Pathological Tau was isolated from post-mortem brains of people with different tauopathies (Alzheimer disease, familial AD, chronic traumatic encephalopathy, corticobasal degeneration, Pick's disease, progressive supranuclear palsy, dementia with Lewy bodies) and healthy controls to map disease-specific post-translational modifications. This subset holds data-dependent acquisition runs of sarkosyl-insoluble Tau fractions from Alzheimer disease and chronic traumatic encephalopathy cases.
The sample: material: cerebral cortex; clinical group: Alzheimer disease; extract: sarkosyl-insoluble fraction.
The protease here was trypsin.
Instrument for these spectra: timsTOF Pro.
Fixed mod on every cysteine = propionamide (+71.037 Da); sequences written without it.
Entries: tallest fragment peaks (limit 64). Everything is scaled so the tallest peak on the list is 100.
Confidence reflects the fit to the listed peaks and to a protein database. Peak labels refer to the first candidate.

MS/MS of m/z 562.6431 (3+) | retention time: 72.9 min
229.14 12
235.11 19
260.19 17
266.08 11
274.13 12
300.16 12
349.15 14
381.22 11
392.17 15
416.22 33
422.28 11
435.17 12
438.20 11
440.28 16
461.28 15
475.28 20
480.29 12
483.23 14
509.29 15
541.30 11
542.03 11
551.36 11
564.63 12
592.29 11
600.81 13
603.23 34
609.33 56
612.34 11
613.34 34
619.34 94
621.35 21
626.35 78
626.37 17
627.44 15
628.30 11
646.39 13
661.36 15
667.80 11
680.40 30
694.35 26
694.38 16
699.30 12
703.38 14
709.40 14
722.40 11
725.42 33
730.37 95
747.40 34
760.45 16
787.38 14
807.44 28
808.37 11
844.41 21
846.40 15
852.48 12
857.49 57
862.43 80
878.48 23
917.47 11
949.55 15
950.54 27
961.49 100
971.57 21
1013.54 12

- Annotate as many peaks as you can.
  y9 at 961.49, y7-NH3 at 730.37, y6 at 619.34, y8 at 862.43, b6 at 626.35, b6-NH3 at 609.33, y7 at 747.40, b7 at 725.42, y8-H2O at 844.41, y4 at 475.28, y2 at 260.19, b4 at 440.28, b5-NH3 at 480.29, int. IGE at 300.16, b4-H2O at 422.28

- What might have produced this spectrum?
  VNIIGEVVDQGSTNLK (0.99)

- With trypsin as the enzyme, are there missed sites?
  None were missed.